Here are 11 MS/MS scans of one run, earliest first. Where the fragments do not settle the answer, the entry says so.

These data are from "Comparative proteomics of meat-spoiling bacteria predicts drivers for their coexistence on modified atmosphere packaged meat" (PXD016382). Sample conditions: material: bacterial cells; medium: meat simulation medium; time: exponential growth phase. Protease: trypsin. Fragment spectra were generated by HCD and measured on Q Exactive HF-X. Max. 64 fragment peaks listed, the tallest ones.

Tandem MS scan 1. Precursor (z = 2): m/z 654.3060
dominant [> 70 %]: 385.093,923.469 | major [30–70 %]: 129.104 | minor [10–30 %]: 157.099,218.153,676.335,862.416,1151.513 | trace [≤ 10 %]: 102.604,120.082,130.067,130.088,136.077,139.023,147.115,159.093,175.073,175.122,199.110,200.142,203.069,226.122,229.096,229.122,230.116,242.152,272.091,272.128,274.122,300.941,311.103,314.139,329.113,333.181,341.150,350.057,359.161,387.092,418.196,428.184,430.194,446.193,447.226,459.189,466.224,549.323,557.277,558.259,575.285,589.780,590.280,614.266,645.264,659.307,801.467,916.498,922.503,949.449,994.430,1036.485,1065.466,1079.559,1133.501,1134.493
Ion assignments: 147.115 is y1 +K; 218.153 is y2 +A; 333.181 is y3 +N(+0.98); 447.226 is y4 +N; 575.285 is y5 +Q; 676.335 is y6 +T; 862.416 is y7 +W; 949.449 is y8 +S; 1036.485 is y9 +S; 1151.513 is y10 +D; 157.099 is b2 +GV; 272.128 is b3 +D; 359.161 is b4 +S; 446.193 is b5 +S; 130.088 is y1-NH3; 200.142 is y2-H2O; 430.194 is y4-NH3; 558.259 is y5-NH3; 659.307 is y6-NH3; 466.224 is y8-H2O++; 1133.501 is y10-H2O; 1134.493 is y10-NH3; 341.150 is b4-H2O; 428.184 is b5-H2O; 614.266 is b6-H2O; 129.104 is a2; 418.196 is a5; 175.073 is internal-SS; 203.069 is internal-DS; 230.116 is internal-TQ; 274.122 is internal-SW; 459.189 is internal-TQNN(+0.98); 159.093 is Imm-W
Candidate peptides:
- GVDSSWTQNN(+0.98)AK (98%)
Error: +14.1 ppm
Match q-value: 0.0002
Stretches of unproven order: G1-V2

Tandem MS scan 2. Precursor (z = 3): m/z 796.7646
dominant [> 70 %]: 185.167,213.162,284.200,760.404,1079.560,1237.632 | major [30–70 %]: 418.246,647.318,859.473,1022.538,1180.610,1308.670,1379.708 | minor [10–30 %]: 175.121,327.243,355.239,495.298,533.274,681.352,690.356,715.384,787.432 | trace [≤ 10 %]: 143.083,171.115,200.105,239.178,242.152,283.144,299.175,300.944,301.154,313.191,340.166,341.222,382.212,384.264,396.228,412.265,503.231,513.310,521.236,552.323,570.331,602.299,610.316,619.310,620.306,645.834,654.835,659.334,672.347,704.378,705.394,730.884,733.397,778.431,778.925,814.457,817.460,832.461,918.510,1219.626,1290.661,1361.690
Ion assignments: 175.121 is y1 +R; 704.378 is y7; 817.460 is y8 +I; 918.510 is y9 +T; 1180.610 is b11-H2O; 1237.632 is b12-H2O; 619.310 is b12-H2O++
Candidate peptides:
- TGTIRPQQMQGGTITISNLGSAR picked at isotope +1 (50%)
- other (50%)

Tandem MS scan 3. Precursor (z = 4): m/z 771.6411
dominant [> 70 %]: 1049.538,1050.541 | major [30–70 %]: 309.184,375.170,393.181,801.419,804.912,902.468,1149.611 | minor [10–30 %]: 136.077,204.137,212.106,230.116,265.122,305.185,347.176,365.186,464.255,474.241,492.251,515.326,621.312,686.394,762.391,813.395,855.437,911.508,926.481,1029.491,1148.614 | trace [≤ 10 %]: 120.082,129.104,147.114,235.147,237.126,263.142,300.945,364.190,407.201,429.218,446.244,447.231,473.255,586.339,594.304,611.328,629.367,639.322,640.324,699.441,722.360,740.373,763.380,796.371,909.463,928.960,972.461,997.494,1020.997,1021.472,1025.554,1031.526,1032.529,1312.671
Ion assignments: 473.255 is y4; 237.126 is y4++; 586.339 is y5 +I; 911.508 is y8 +PDL; 804.912 is y14++; 855.437 is y15++ +T; 928.960 is y16++ +M(+15.99); 972.461 is y17++ +S; 1029.491 is y18++ +N; 813.395 is b7; 407.201 is b7++; 926.481 is b8 +I; 1025.554 is b9 +V; 997.494 is y18-CH4SO++; 1020.997 is y18-NH3++; 796.371 is b7-NH3; 909.463 is b8-NH3; 120.082 is Imm-F
Candidate peptides:
- QFSHLEAIVNSM(+15.99)TPAEREDPDLINPSR picked at isotope +1 (90%)
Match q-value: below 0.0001
Stretches of unproven order: Q1-A7, P14-D19, P20-L22, N24-R27

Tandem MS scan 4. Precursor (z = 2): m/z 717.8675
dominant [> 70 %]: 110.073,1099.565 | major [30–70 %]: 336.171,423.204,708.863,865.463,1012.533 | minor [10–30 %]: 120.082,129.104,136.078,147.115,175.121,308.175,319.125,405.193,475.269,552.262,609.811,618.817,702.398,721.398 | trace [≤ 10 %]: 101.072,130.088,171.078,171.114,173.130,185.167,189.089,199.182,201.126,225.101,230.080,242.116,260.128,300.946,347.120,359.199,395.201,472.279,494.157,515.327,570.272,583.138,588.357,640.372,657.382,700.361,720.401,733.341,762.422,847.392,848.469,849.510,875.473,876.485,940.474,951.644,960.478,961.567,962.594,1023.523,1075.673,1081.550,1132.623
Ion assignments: 175.121 is y1 +R; 475.269 is y5; 588.357 is y6 +L; 702.398 is y7 +N; 865.463 is y8 +Y; 1012.533 is y9 +F; 1099.565 is y10 +S; 618.817 is y11++ +H; 336.171 is b3 +(+27.99)-GIH; 423.204 is b4 +S; 570.272 is b5 +F; 733.341 is b6 +Y; 847.392 is b7 +N; 960.478 is b8 +L; 1081.550 is y10-H2O; 609.811 is y11-H2O++; 405.193 is b4-H2O; 552.262 is b5-H2O; 171.114 is a2; 308.175 is a3; 708.863 is precursor-H2O++; 173.130 is internal-LS-CO; 201.126 is internal-LS; 225.101 is internal-HS; 110.073 is Imm-H; 120.082 is Imm-F; 136.078 is Imm-Y
Candidate peptides:
- (+27.99)-GIHSFYNLSAAAR (85%)
- other (15%)
Error: +10.6 ppm
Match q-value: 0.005
Stretches of unproven order: G1-I2, S9-A12

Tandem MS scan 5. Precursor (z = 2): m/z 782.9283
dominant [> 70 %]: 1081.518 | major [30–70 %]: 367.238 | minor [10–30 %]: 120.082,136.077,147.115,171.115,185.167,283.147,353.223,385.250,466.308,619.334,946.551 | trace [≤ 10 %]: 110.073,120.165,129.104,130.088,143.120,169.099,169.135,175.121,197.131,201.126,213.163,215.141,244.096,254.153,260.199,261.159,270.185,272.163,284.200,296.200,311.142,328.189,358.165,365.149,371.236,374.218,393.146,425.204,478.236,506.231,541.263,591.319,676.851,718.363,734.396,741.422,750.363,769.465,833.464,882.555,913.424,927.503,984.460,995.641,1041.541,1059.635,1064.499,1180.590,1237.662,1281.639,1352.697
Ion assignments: 147.115 is y1 +K; 734.396 is y7; 833.464 is y8 +V; 946.551 is y9 +L; 1059.635 is y10 +I; 506.231 is b5; 129.104 is y1-H2O; 130.088 is y1-NH3; 769.465 is y8-CH4SO; 882.555 is y9-CH4SO; 995.641 is y10-CH4SO; 927.503 is b9-H2O; 201.126 is a2; 478.236 is a5; 136.077 is Imm-Y
Candidate peptides:
- IN(+0.98)GGYILVNM(+15.99)GGLVK (75%)
- other (25%)

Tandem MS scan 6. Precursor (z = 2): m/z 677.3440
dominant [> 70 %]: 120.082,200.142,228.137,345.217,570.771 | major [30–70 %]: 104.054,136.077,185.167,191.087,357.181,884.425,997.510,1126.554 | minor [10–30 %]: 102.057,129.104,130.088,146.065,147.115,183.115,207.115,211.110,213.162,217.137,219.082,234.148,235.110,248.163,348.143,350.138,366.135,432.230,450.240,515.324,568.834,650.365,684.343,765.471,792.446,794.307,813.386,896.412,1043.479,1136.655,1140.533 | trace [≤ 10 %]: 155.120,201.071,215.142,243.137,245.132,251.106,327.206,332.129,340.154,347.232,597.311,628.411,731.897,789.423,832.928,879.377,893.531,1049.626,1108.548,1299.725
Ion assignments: 147.115 is y1 +K; 248.163 is y2 +T; 450.240 is y3 +W(+15.99); 597.311 is y4 +F; 684.343 is y5 +S; 813.386 is y6 +E; 884.425 is y7 +A; 997.510 is y8 +I; 1126.554 is y9 +E; 228.137 is b2 +NL; 357.181 is b3 +E; 129.104 is y1-H2O; 130.088 is y1-NH3; 432.230 is y3-H2O; 1108.548 is y9-H2O; 211.110 is b2-NH3; 340.154 is b3-NH3; 200.142 is a2; 207.115 is internal-SF-CO; 215.142 is internal-LE-CO; 235.110 is internal-SF; 243.137 is internal-LE; 102.057 is Imm-E; 120.082 is Imm-F
Candidate peptides:
- NLEIAESFW(+15.99)TK (90%)
Error: +9.0 ppm
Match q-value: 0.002
Stretches of unproven order: N1-L2

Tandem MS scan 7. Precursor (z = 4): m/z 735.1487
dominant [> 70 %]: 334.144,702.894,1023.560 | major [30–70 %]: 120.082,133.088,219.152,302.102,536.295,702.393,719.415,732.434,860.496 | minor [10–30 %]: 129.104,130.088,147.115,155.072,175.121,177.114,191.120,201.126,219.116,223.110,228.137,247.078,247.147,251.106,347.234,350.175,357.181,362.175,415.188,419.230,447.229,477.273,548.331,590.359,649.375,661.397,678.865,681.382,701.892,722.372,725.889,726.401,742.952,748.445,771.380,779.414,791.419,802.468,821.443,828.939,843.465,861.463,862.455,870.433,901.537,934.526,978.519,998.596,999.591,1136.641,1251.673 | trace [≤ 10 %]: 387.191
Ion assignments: 175.121 is y1 +R; 802.468 is y6; 901.537 is y7 +V; 779.414 is y13++; 843.465 is y14++ +K; 302.102 is b3 +N(+0.98)GE; 415.188 is b4 +I; 722.372 is y12-NH3++; 387.191 is a4
Candidate peptides:
- N(+0.98)GEIVAGVAQNVVKPTENNTVYTLHLR (85%)
- other (15%)
Error: +10.2 ppm
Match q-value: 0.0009
Stretches of unproven order: N1-E3, V5-V13, P15-T20, Y22-L26

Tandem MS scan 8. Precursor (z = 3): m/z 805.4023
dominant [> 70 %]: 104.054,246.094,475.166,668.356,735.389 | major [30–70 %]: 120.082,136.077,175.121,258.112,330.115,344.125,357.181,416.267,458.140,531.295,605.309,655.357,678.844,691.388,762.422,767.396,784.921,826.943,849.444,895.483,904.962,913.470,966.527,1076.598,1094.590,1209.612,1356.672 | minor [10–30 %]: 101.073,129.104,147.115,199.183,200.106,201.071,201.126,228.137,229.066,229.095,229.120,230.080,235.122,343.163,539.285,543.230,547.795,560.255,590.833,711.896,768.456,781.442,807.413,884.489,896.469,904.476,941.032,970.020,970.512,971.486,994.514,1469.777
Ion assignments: 175.121 is y1 +R; 416.267 is y4 +AAV; 531.295 is y5 +D; 668.356 is y6 +H; 781.442 is y7 +I; 895.483 is y8 +N; 966.527 is y9 +A; 1094.590 is y10 +Q; 547.795 is y10++; 1209.612 is y11 +D; 605.309 is y11++; 1356.672 is y12 +F; 678.844 is y12++; 1469.777 is y13 +L; 735.389 is y13++; 784.921 is y14++ +V; 849.444 is y15++ +E; 913.470 is y16++ +Q; 970.020 is y17++ +I; 246.094 is b2 +MN; 475.166 is b4 +ND; 539.285 is y10-NH3++; 904.476 is y16-H2O++; 904.962 is y16-NH3++; 229.066 is b2-NH3; 458.140 is b4-NH3; 200.106 is internal-QA; 201.126 is internal-DI-CO; 228.137 is internal-NI; 229.095 is internal-NN; 229.120 is internal-DI; 230.080 is internal-ND; 258.112 is internal-QE; 343.163 is internal-NDI; 344.125 is internal-NND; 357.181 is internal-DIQ; 101.073 is Imm-Q; 104.054 is Imm-M; 120.082 is Imm-F
Candidate peptides:
- MNNDIQEVLFDQANIHDAAVR picked at isotope +1 (99%)
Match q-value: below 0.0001
Stretches of unproven order: M1-N2, N3-D4, A18-V20

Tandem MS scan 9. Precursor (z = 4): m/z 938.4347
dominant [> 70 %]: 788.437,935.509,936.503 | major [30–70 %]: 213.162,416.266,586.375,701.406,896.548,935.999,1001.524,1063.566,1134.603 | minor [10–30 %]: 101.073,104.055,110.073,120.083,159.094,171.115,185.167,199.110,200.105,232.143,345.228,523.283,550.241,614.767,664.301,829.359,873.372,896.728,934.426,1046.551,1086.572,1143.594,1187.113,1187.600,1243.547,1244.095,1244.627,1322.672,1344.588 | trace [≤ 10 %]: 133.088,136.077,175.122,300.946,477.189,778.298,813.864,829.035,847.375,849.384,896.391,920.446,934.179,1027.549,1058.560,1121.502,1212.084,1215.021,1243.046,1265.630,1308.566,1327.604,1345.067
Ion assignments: 175.122 is y1 +R; 232.143 is y2 +G; 345.228 is y3 +L; 416.266 is y4 +A; 586.375 is y6 +GI; 701.406 is y7 +D; 788.437 is y8 +S; 935.509 is y9 +F; 1063.566 is y10 +Q; 1134.603 is y11 +A; 1322.672 is y13 +GM; 934.426 is y17++; 199.110 is b2 +TP; 477.189 is b4 +MM(+15.99); 778.298 is b6 +WD; 550.241 is b9++ +IAH; 614.767 is b10++ +E; 1327.604 is b11 +V; 664.301 is b11++; 813.864 is b14++ +GQN; 849.384 is b15++ +A; 1121.502 is b20++; 1243.046 is b22++ +WG; 829.035 is b22+++; 1308.566 is b23++ +M; 896.391 is b24+++ +A; 523.283 is y10-H2O++; 873.372 is b7-H2O; 171.115 is a2; 200.105 is internal-AQ; 101.073 is Imm-Q; 104.055 is Imm-M; 110.073 is Imm-H; 120.083 is Imm-F; 159.094 is Imm-W; 896.728 is b24+++ isotope; 1243.547 is b22++ isotope
Candidate peptides:
- TPMM(+15.99)WDIAHEVGQNAGKDDEWGMAQFSDGIALGR picked at isotope +1 (55%)
- TPM(+15.99)MWDIAHEVGQNAGKDDEWGMAQFSDGIALGR picked at isotope +1 (40%)

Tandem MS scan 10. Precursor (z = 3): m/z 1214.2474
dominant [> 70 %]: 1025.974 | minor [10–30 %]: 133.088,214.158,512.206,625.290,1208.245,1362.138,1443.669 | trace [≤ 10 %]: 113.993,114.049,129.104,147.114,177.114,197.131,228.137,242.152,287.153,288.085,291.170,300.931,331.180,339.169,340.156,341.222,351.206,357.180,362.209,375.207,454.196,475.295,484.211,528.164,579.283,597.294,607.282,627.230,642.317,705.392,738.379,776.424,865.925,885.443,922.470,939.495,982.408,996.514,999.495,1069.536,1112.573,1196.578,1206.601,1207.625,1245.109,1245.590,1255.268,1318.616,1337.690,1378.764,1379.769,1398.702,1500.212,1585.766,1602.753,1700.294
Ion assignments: 147.114 is y1 +K; 291.170 is y3 +SG; 362.209 is y4 +A; 475.295 is y5 +I; 705.392 is y7 +TE; 776.424 is y8 +A; 939.495 is y9 +Y; 1602.753 is y14; 865.925 is y15++ +K; 922.470 is y16++ +I; 1318.616 is y23++; 1362.138 is y24++ +S; 1443.669 is y25++ +Y; 1500.212 is y26++ +L; 1700.294 is y30++; 242.152 is b2 +QL; 357.180 is b3 +D; 642.317 is b6 +N(+0.98)GI; 129.104 is y1-H2O; 999.495 is y18-H2O++; 339.169 is b3-H2O; 340.156 is b3-NH3; 454.196 is b4-H2O; 512.206 is b5-NH3; 625.290 is b6-NH3; 738.379 is b7-NH3; 214.158 is a2; 1208.245 is precursor-H2O+++; 288.085 is internal-DN(+0.98)G
Candidate peptides:
- QLDN(+0.98)GILYSFDQDDTAIKYNEEQYATEIASGK (85%)
- other (15%)
Error: +12.7 ppm
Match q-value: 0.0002
Stretches of unproven order: Q1-L2, N4-I6, F10-A16, Y19-Q23, T26-E27, S30-G31

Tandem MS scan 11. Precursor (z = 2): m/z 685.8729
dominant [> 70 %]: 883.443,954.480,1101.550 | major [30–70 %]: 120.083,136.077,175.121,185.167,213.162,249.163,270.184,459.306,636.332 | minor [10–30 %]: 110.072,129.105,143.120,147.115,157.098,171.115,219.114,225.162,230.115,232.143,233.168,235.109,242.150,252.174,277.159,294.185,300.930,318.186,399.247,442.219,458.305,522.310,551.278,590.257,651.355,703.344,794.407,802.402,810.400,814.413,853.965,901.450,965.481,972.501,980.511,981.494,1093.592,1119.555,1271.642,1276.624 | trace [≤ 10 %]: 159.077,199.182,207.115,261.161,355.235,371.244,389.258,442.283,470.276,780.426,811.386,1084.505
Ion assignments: none
Candidate peptides: not identified